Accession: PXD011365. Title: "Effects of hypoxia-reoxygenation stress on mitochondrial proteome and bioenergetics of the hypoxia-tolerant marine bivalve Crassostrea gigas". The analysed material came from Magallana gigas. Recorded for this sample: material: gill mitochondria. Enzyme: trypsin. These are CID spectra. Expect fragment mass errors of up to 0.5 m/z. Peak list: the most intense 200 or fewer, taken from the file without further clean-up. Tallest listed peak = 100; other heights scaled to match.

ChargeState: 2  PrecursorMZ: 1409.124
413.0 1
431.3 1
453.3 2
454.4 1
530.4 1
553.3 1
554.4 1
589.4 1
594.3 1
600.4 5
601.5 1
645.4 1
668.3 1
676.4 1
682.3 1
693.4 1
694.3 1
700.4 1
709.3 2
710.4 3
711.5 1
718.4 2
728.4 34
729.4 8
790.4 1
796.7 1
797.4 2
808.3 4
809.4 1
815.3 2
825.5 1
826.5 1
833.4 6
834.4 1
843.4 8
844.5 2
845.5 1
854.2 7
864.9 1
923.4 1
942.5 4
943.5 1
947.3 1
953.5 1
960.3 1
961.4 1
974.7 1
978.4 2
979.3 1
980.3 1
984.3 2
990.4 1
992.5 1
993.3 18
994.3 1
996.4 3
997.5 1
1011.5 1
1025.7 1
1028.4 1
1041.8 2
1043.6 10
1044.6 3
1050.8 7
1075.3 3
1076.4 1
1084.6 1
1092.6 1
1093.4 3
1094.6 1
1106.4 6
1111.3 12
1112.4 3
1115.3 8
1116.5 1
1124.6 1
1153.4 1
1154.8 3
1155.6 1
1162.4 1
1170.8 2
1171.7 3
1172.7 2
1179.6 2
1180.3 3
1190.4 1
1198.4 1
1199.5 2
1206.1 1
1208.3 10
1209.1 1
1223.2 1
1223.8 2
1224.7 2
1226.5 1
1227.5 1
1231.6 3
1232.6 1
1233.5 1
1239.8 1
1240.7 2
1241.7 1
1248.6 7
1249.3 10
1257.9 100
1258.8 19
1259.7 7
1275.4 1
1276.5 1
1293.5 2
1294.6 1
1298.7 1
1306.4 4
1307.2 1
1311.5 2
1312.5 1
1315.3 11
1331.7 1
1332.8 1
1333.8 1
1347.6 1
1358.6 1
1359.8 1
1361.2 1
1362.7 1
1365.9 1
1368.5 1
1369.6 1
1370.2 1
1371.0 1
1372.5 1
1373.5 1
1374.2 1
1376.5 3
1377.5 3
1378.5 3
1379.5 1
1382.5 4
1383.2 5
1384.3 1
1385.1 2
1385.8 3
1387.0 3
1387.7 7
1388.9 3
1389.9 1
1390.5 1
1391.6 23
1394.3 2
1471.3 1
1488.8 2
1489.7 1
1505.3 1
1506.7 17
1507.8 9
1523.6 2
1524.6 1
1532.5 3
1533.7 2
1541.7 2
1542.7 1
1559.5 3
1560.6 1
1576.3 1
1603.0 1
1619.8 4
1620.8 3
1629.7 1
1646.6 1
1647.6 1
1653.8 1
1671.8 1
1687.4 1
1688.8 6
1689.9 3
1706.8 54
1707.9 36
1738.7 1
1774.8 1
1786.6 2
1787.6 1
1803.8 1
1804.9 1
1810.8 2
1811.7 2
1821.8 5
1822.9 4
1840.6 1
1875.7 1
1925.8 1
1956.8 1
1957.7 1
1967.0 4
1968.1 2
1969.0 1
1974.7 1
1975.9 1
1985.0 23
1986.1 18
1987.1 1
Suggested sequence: STDVGEEDYDSLTFSQTVDKFYDR - high
Formula: C122H177N29O48
Calculated mass: 2816.2301 Da
Explained intensity: 64%
Backbone bonds with an ion: 15 of 23
Source protein: glutamate dehydrogenase [NAD(P)(+)] (CGI_10017227, K1QRQ2)
Residues: 36-59
Taxon: Magallana gigas
Precursor neutral mass: 2816.233 Da
Termini: one end was not made by the enzyme
Order not shown by the fragments: S1-T2, G5-D8, T13-S15, Y22-R24
Interpreted peaks: y3+ = 453.3 | y4+ = 600.4 | y5+ = 728.4 | y6+ = 843.4 | y7+ = 942.5 | y8+ = 1043.6 | y9+ = 1171.7 | y12+ = 1506.7 | y13+ = 1619.8 | y14+ = 1706.8 | y14++ = 854.2 | y15+ = 1821.8 | y16+ = 1985.0 | y16++ = 993.3 | y20++ = 1208.3 | y21++ = 1257.9 | y22++ = 1315.3 | b8+ = 833.4 | b9+ = 996.4 | b10+ = 1111.3 | y5-H2O+ = 710.4 | y11-H2O+ = 1387.7 | y12-H2O+ = 1488.8 | y14-H2O+ = 1688.8 | y16-H2O+ = 1967.0 | y21-H2O++ = 1248.6 | b8-H2O+ = 815.3 | b10-H2O+ = 1093.4 | b11-H2O+ = 1180.3 | y3+ M+1 = 454.4 | y4+ M+1 = 601.5 | y5-H2O+ M+1 = 711.5 | y5+ M+1 = 729.4 | b8+ M+1 = 834.4 | y6+ M+1 = 844.5 | y7+ M+1 = 943.5 | b9+ M+1 = 997.5 | y8+ M+1 = 1044.6 | b10-H2O+ M+1 = 1094.6 | b10+ M+1 = 1112.4 | y9+ M+1 = 1172.7 | y12+ M+1 = 1507.8 | y13+ M+1 = 1620.8 | y14+ M+1 = 1707.9 | y15+ M+1 = 1822.9 | y16-H2O+ M+1 = 1968.1 | y16+ M+1 = 1986.1